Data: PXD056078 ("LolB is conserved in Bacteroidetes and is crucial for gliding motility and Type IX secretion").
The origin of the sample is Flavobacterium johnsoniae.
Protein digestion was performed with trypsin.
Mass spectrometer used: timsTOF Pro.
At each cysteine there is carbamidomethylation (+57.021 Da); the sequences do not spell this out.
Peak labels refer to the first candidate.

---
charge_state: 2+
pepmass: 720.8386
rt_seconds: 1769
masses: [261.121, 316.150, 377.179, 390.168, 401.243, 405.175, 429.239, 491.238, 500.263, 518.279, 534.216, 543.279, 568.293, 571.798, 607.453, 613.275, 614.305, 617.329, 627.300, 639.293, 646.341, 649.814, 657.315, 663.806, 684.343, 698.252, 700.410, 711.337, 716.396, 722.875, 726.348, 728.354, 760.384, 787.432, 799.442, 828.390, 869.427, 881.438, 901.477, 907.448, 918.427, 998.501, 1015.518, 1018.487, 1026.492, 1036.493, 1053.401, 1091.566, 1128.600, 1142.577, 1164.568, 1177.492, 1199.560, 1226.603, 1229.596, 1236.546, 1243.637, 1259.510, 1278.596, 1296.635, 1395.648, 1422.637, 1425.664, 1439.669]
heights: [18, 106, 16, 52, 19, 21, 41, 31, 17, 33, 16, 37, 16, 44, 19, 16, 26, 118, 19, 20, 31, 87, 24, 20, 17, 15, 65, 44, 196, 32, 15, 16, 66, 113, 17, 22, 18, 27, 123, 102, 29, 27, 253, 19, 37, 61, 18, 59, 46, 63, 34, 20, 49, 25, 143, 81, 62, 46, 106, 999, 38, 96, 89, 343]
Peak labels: y_4 518.279 | y_5 +Q 646.341 | y_6 +N 760.384 | y_7 +F 907.448 | y_8 +E 1036.493 | y_9 +Y 1199.560 | b_4 405.175 | b_5 +E 534.216 | y_4-H2O 500.263 | y_8-H2O 1018.487 | y_10-H2O 1278.596 | a_4 377.179 | int(PYE) 390.168
Peptide matches:
1) GSPYEFNQELEK	high, 98%
Molecular formula: C64H93N15O23
Bond coverage: 6 of 11
Protein: succinate dehydrogenase (SAMN05444388_109143, A0A1M5S6G5)
Organism: Flavobacterium johnsoniae
Observed mass: 1439.663 Da